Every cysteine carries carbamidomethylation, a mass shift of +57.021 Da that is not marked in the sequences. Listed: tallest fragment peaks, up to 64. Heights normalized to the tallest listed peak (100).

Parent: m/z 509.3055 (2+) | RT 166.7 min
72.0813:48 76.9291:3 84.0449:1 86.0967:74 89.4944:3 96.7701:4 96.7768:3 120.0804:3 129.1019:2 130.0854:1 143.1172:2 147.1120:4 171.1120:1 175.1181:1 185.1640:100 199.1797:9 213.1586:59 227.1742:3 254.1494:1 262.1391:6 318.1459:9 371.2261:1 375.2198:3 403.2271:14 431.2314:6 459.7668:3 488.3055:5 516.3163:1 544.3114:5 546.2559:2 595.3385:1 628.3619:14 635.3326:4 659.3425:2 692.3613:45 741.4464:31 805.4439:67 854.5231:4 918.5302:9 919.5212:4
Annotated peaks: y1 at 147.1120, y2 at 262.1391, y3 at 375.2198, y4 at 488.3055, y5 at 635.3326, y6 at 692.3613, y7 at 805.4439, y7++ at 403.2271, y8 at 918.5302, y8++ at 459.7668, b2 at 213.1586, y1-H2O at 129.1019, y1-NH3 at 130.0854, y6-CH4SO at 628.3619, y7-CH4SO at 741.4464, y7-CH4SO++ at 371.2261, a2 at 185.1640, internal IG-CO at 143.1172, internal IG at 171.1120, internal LI-CO at 199.1797, internal LI at 227.1742, internal IGM[+15.9949] at 318.1459, internal LIGM[+15.9949] at 431.2314, immonium V at 72.0813, immonium L/I at 86.0967
ID: VLIGM[+15.9949]LLDK (99%)
Modifications: oxidation on M5 | Formula: C46H84N10O13S | Precursor error: +2.4 ppm | Cleavages seen: 8 of 8 | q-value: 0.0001 | Precursor neutral mass: 1016.596 Da | Residues whose order the peaks leave open: none

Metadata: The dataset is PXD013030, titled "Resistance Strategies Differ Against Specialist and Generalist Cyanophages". Sample details: organism: Synechococcus; treatment: cyanophage infection. Digestion of the proteins employed trypsin. The mass spectrometer used was Q Exactive, with HCD as the fragmentation method.